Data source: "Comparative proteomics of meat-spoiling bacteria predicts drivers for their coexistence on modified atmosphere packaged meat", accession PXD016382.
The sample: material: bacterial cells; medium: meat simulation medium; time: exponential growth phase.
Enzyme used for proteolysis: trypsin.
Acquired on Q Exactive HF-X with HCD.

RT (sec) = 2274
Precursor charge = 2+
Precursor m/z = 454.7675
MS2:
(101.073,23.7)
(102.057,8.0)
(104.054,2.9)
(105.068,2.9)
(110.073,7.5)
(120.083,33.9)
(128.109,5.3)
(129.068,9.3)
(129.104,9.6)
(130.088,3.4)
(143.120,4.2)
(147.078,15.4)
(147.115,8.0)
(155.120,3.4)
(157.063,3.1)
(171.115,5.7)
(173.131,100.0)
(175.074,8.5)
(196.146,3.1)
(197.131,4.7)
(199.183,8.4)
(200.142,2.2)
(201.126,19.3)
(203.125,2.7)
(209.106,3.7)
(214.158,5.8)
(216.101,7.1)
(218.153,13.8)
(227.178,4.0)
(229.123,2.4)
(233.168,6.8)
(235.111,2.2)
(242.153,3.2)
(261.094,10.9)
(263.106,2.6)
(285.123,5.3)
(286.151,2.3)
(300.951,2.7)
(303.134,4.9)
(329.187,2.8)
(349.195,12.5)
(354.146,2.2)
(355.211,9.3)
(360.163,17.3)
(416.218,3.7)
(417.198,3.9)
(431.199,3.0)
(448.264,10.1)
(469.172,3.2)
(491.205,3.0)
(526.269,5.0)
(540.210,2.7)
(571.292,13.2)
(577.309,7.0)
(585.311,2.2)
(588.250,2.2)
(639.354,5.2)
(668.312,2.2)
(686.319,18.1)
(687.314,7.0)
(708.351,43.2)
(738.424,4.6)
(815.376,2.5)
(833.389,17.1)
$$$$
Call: VAVLSTYR, probable
Theoretical neutral mass: 907.5127 Da
Matched intensity: 4%
Protein: GNAT family N-acetyltransferase (RAK27_07520, A0AAW9JPX6)
Location: 74-81
Organism: Carnobacterium maltaromaticum
Precursor neutral mass: 907.520 Da
Stretches of unproven order: V1-A2, S5-R8
Identified fragments: 526.269: y4, 639.354: y5, 738.424: y6, 171.115: b2, 143.120: a2